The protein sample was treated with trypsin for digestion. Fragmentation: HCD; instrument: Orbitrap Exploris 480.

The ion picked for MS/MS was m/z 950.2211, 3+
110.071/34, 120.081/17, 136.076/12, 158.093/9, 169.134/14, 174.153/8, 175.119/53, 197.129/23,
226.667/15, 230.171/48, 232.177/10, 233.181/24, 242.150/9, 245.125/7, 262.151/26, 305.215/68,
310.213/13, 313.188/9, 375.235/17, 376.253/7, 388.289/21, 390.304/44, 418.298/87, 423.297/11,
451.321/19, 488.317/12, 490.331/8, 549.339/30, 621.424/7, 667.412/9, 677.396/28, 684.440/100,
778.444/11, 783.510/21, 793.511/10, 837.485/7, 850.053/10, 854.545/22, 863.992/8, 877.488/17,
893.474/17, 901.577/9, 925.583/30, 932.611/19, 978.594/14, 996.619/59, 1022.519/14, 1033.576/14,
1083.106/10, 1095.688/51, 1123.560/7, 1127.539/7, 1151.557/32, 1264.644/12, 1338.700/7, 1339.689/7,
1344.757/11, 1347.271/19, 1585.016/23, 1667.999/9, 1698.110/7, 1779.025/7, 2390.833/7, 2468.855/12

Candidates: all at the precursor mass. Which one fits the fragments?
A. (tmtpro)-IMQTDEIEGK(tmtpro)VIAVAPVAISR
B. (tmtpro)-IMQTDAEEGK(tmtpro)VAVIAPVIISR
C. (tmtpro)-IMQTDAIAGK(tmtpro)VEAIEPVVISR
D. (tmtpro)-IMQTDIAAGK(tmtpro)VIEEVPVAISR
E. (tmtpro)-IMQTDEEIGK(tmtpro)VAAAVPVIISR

Pick E, (tmtpro)-IMQTDEEIGK(tmtpro)VAAAVPVIISR.

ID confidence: 0.99
Marked peaks: 684.440 y6 | 418.298 b1 | 305.215 intact tag | 996.619 y10 | 175.119 y1 | 1095.688 y11 | 390.304 a1 | 1151.557 b7 | 549.339 b2 | 925.583 y9 | 677.396 b3 | 262.151 y2 | 197.129 int. VP | 1585.016 y13 | 854.545 y8 | 783.510 y7 | 877.488 b10++ | 893.474 b5 | 375.235 y3 | 1022.519 b6 | 1033.576 b14++ | 978.594 y16++ | 169.134 int. VP-CO | 310.213 int. PVI | 1264.644 b8 | 488.317 y4 | 778.444 b4 | 423.297 int. PVII | 1083.106 b15++ | 242.150 int. VAA | 667.412 y6-NH3 | 313.188 int. VAAA | 158.093 y1-NH3 | 490.331 int. GK(tmtpro) | 1698.110 y14 | 1123.560 a7 | 245.125 y2-NH3